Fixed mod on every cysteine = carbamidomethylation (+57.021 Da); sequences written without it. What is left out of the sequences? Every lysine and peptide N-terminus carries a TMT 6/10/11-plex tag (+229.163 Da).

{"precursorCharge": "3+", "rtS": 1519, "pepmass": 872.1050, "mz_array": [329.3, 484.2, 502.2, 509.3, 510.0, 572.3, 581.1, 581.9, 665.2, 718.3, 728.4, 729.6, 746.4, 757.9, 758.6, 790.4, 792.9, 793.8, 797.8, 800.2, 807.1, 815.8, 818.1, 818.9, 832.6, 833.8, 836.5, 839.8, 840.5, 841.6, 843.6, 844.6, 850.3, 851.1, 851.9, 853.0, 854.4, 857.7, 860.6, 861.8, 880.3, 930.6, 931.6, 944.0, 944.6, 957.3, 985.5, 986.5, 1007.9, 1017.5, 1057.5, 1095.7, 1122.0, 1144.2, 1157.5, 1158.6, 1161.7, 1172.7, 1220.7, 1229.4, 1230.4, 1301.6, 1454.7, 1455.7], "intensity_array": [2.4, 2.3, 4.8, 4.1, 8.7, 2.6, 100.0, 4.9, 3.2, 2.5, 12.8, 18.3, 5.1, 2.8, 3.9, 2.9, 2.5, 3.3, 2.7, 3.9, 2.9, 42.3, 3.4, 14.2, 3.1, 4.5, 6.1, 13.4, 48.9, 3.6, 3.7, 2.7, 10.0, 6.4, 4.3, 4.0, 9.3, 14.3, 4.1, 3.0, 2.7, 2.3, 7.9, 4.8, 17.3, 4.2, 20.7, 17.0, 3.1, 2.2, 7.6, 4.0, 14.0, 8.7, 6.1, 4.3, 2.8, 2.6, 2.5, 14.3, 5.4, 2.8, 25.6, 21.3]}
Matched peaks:
- y4, 502.2
- y6 +PE, 728.4
- y9 +GAQ[Deamidated], 985.5
- y11 +GD, 1157.5
- y14 +PAE, 1454.7
- b1 +V, 329.3
- b7++, 581.1
- b10++ +PAE, 729.6
- b11++ +G, 757.9
- b12++ +D, 815.8
- b15++ +GAQ[Deamidated], 944.0
- b18++ +PEE, 1122.0
- b20++ +TP, 1220.7
- y4-H2O, 484.2
- y11 isotope, 1158.6
- y14 isotope, 1455.7
Proposed sequence: VSQGSKDPAEGDGAQ[Deamidated]PEETPR
Certainty: highly likely, 95%
Molecular formula: C103[13C]8H178N28[15N]2O42
Source protein: Neutral alpha-glucosidase AB (GANAB, Q14697)
Residues: 186-206
Measured neutral mass: 2613.293 Da

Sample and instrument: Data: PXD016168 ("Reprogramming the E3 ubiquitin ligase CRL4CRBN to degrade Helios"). Sample from Homo sapiens. Digestion: trypsin. Mass spectrometer: Orbitrap Fusion Lumos. Fragmentation method: CID. Expect fragment mass errors of up to 0.5 m/z.